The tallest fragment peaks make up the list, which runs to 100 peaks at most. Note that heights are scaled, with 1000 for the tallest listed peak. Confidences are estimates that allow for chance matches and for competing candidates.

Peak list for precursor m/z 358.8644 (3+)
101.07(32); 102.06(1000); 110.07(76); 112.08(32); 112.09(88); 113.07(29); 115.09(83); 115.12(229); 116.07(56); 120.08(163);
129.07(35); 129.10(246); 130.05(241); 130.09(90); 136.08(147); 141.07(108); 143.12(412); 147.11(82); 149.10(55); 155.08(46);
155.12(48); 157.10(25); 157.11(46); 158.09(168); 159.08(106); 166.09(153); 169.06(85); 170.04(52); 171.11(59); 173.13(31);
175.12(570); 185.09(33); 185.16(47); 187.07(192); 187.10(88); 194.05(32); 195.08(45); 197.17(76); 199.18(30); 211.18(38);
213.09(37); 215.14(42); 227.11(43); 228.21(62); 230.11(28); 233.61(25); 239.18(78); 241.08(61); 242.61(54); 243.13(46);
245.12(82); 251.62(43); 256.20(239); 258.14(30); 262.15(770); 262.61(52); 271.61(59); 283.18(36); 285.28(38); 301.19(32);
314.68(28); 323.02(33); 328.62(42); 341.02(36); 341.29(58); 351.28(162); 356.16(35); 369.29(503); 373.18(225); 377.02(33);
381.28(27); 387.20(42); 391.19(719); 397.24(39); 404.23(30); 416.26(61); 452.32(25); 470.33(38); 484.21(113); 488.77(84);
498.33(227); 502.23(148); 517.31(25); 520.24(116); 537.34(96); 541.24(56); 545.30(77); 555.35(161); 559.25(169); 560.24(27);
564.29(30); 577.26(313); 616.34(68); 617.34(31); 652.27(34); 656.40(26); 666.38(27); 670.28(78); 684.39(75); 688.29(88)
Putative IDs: {"K[Methyl]LLEGEESR": "high, 90%"}
PTMs: methylation on K1; Precursor mass error: -0.3 ppm; Explained intensity: 63%; Neutral mass: 1073.571 Da; Order not shown by the fragments: K1-L2
Fragment matches: 102.06 -> E immonium | 112.09 -> R-17 immonium | 115.12 -> a1 | 157.11 -> y1-18 | 158.09 -> y1-17 | 159.08 -> int(EG-28) | 169.06 -> int(EG-18) | 175.12 -> y1 | 187.07 -> int(EG) | 187.10 -> y3-18^2 | 215.14 -> int(LE-28) | 228.21 -> a2 | 239.18 -> b2-17 | 243.13 -> int(LE) | 245.12 -> y2-17 | 251.62 -> y4-18^2 | 256.20 -> b2 | 262.15 -> y2 | 341.29 -> a3 | 351.28 -> b3-18 | 369.29 -> b3 | 373.18 -> y3-18 | 391.19 -> y3 | 470.33 -> a4 | 498.33 -> b4 | 502.23 -> y4-18 | 520.24 -> y4 | 537.34 -> b5-18 | 555.35 -> b5 | 559.25 -> y5-18 | 577.26 -> y5 | 656.40 -> a6 | 666.38 -> b6-18 | 684.39 -> b6 | 688.29 -> y6-18

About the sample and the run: Organism: Homo sapiens. Sample details: material: lung tissue, laser capture microdissected; clinical group: non-fibrotic control. Peptides were generated by digestion with trypsin. The measurements used Q Exactive HF as the mass spectrometer and HCD for fragmentation.